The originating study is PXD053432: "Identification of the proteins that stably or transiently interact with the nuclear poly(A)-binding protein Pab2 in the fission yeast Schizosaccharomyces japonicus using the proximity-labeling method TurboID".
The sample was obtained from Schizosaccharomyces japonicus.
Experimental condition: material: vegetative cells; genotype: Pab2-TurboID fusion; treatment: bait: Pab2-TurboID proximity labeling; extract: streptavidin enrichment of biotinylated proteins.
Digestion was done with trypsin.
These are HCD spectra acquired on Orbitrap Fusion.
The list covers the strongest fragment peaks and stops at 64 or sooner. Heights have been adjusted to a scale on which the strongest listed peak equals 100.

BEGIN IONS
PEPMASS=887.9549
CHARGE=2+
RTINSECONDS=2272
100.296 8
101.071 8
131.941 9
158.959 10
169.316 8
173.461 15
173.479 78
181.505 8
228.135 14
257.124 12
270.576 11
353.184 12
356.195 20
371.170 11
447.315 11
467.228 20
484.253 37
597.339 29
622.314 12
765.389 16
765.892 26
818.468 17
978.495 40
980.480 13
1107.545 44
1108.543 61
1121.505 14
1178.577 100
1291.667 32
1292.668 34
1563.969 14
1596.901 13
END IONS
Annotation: 818.468 [y7]; 978.495 [y8]; 1107.545 [y9]; 1178.577 [y10]; 1291.667 [y11]; 228.135 [b2]; 356.195 [b3]; 484.253 [b4]; 597.339 [b5]; 765.389 [y13-18^2+]; 467.228 [b4-17]; 257.124 [internal QQ]; 371.170 [internal NQQ]; 101.071 [imm Q]; 765.892 [y13-18^2+ M+1]; 1292.668 [y11 M+1]
Putative peptide: LNQQLAEC(cam)TDLQTLK
How sure: confident
PTMs: carbamidomethylation on C8
Mass error: +1.2 ppm
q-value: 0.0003
Stretches of unproven order: L1-N2, T9-K15